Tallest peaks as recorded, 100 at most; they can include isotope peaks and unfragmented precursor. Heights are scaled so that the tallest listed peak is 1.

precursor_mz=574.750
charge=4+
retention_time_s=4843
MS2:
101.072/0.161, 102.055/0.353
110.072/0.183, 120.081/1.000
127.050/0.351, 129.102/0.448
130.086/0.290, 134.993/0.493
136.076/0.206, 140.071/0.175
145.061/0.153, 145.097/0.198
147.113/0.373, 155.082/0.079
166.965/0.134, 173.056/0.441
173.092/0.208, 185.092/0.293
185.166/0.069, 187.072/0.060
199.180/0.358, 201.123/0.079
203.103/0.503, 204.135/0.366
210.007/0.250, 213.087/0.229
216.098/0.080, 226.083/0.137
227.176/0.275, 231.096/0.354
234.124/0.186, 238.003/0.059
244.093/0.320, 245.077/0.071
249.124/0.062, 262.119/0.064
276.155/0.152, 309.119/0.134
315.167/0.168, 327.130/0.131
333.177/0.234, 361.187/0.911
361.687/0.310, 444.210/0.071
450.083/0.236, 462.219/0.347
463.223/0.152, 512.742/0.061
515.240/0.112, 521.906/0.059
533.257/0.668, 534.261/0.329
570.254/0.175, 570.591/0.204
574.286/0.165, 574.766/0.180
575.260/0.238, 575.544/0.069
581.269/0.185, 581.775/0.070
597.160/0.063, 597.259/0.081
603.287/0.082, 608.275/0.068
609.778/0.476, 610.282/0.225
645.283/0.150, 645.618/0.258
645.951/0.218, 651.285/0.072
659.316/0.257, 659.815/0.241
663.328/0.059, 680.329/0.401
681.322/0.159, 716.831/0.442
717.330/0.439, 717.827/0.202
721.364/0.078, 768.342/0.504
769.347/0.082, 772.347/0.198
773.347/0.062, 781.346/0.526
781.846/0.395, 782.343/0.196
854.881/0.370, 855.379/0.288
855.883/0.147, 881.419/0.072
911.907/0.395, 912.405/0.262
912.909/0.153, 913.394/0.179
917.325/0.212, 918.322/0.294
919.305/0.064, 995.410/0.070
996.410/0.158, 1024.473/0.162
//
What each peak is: immonium E = 102.055, immonium H = 110.072, immonium F = 120.081, y1-H2O = 129.102, y1-NH3 = 130.086, a2 = 145.061, y1 = 147.113, b2 = 173.056, a3 = 216.098, b3-H2O = 226.083, b3 = 244.093, b4-H2O = 327.130, y6++ = 361.187, y6++ M+1 = 361.687, y9++ = 512.742, y15+++ = 570.254, y15+++ M+1 = 570.591, y10++ = 581.269, y10++ M+1 = 581.775, y16+++ = 608.275, y11++ = 609.778, y11++ M+1 = 610.282, y17+++ = 651.285, y12++ = 659.316, y12++ M+1 = 659.815, y13++ = 716.831, y13++ M+1 = 717.330, y13++ M+2 = 717.827, y6 = 721.364, y14-H2O++ = 772.347, y14++ = 781.346, y14++ M+1 = 781.846, y14++ M+2 = 782.343, y15++ = 854.881, y15++ M+1 = 855.379, y15++ M+2 = 855.883, y16++ = 911.907, y16++ M+1 = 912.405, y16++ M+2 = 912.909, y9 = 1024.473
Top candidate: GDATENFEDVGHSTDAREMSK 99%
Chemical formula: C92H142N28O39S | Monoisotopic mass: 2294.9710 Da | Intensity explained: 49% | Neutral mass: 2294.971 Da

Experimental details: The analysed material came from Homo sapiens. Fragmentation used: HCD.